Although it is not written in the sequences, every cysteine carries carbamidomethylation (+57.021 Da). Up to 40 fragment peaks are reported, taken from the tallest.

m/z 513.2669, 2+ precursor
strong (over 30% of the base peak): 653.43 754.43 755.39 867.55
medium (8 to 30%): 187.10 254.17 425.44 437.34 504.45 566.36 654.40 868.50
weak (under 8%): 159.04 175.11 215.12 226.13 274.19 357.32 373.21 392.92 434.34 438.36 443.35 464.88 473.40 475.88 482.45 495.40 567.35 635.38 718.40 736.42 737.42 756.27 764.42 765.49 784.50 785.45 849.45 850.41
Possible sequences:
- GTLTSEYVR, 99%
Elemental formula: C44H72N12O16
Monoisotopic mass: 1024.5189 Da
Explained intensity: 82%
Neutral mass: 1024.519 Da
Interpreted peaks:
175.11: y1+
274.19: y2+
437.34: y3+
566.36: y4+
653.43: y5+
754.43: y6+
867.55: y7+
434.34: y7++
159.04: b2+
373.21: b4+
635.38: y5-H2O+
736.42: y6-H2O+
849.45: y7-H2O+
425.44: y7-H2O++
254.17: b3-H2O+
504.45: precursor-H2O++
438.36: y3+ 13C
567.35: y4+ 13C
654.40: y5+ 13C
755.39: y6+ 13C
868.50: y7+ 13C

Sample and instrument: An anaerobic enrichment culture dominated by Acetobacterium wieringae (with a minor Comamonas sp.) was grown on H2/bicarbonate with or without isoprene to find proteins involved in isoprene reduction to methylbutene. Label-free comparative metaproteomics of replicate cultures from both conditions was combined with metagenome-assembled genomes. The sample: organism: enrichment culture (Acetobacterium wieringae and Comamonas sp.); material: cells; medium: H2/bicarbonate minimal medium; treatment: isoprene; time: 10 days. Digest: trypsin. The peptide ions were fragmented by HCD; the mass spectrometer was Orbitrap Fusion Lumos. Fragment tolerance: 0.5 m/z.